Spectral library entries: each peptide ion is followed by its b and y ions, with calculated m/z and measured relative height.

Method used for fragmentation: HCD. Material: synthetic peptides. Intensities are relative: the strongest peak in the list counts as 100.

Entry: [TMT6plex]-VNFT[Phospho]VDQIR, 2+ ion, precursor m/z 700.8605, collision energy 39
175.119 63 y_1+
288.203 13 y_2+
329.239 34 b_1+
416.262 100 y_3+
443.282 33 b_2+
531.289 11 y_4+
590.350 14 b_3+
630.357 18 y_5+